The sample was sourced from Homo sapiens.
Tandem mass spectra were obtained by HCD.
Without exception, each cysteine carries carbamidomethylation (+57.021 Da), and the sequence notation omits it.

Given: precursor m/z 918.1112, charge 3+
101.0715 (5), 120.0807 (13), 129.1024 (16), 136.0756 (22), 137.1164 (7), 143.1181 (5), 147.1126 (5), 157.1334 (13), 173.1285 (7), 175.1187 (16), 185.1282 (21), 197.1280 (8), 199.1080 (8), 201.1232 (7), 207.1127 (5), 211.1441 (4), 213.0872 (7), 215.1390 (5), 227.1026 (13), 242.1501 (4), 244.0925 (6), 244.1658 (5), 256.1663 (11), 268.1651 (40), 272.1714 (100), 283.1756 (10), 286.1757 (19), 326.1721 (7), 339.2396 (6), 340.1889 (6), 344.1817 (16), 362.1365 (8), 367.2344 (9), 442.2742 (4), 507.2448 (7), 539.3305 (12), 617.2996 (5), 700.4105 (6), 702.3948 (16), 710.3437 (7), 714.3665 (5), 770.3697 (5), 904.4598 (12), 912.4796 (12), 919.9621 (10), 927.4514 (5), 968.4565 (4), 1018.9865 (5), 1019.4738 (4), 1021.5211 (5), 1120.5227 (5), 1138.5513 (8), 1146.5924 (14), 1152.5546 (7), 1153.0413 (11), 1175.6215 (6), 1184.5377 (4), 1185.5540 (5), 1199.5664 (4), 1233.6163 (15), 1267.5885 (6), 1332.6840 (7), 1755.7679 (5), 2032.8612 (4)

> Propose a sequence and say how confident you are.
AAIVDM(+15.99)VPGKPMCVESFSDYPPLGR (98%)

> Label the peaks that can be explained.
internal PLG 268.1651, immonium Y 136.0756, y1 175.1187, y6 702.3948, immonium F 120.0807, y5 539.3305, y8 904.4598, b3 256.1663, internal PGK 283.1756, y10 1138.5513, internal VDM(+15.99) 362.1365, y11 1267.5885, y10-H2O 1120.5227, y18²⁺ 1018.9865, b6 617.2996, y4 442.2742, b18²⁺ 968.4565, y21²⁺ 1199.5664

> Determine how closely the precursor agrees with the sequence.
Against the calculated m/z of 918.1096, the error is +1.7 ppm.

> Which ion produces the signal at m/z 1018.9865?
m/z: 1018.9865 | Ion: y18²⁺ | Description: the last 18 residues (PGKPMCVESFSDYPPLGR), charge 2+

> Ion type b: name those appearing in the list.
b3, b6 and b18.